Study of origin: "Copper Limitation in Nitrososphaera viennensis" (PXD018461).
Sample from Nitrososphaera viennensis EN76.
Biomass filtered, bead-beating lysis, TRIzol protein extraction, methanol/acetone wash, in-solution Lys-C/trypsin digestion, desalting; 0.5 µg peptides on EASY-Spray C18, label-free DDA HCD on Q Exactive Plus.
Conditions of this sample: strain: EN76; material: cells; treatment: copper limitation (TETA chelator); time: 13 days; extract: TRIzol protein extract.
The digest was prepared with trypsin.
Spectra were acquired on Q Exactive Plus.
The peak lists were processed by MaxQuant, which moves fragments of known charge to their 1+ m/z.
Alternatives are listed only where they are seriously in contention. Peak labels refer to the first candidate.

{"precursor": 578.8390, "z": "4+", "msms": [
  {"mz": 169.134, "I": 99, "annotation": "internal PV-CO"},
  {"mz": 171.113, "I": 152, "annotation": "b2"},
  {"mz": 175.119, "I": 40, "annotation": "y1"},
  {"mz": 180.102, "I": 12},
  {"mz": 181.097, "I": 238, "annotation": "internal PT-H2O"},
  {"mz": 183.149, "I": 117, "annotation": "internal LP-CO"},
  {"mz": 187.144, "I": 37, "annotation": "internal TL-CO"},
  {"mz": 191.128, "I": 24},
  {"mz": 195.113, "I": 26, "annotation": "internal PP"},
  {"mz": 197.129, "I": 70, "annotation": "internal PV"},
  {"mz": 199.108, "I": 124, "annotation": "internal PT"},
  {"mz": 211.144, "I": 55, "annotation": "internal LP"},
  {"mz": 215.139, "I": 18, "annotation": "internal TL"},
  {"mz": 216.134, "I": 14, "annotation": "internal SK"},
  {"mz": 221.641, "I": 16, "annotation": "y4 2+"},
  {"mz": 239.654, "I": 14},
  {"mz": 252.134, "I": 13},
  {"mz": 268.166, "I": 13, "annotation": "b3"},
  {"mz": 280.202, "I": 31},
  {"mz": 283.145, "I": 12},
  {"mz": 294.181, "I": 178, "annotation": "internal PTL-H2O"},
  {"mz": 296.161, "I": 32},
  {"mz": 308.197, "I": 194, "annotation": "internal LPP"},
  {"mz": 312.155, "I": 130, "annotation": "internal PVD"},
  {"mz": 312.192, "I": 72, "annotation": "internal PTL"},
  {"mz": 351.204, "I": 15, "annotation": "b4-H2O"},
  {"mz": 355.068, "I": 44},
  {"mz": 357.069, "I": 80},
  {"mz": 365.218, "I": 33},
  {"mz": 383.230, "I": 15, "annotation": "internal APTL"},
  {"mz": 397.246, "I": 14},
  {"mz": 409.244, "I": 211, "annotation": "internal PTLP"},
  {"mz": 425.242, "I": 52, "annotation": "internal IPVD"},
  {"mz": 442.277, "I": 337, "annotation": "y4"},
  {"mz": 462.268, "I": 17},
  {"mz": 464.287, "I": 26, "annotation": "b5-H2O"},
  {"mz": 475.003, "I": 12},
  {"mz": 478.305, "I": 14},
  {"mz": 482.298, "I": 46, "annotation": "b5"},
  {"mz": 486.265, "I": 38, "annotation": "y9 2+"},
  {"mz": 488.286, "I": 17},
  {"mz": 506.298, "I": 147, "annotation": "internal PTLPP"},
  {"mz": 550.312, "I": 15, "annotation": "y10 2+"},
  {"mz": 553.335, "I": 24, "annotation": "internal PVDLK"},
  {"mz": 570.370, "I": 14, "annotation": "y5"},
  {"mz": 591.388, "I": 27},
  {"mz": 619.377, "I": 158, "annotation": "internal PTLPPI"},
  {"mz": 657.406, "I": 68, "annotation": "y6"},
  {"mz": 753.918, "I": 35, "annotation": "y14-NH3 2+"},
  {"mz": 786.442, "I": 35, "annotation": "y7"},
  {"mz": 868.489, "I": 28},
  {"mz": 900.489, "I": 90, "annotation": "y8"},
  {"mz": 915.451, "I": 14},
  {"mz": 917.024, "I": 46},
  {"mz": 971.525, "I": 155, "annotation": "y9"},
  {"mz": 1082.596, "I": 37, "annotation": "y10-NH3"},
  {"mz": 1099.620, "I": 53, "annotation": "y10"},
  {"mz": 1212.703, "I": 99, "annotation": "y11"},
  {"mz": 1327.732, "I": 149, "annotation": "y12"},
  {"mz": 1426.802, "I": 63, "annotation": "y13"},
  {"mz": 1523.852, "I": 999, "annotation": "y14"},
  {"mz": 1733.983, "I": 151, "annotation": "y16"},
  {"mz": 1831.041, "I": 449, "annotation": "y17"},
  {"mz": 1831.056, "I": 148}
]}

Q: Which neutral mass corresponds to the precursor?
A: 2311.327 Da, which is the difference m/z − 1.00728 multiplied by 4.

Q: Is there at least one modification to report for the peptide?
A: None to report.

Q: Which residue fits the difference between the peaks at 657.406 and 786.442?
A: The gap amounts to 129.036; the matching residue is glutamate (E) at residue mass 129.043.

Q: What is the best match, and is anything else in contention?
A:
1. VAPTLPPIPVDLKANESKPGLR (confidence 99%)

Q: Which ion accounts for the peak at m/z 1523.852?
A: For m/z 1523.852, the assignment is y14: the last 14 residues (PVDLKANESKPGLR), charge 1+.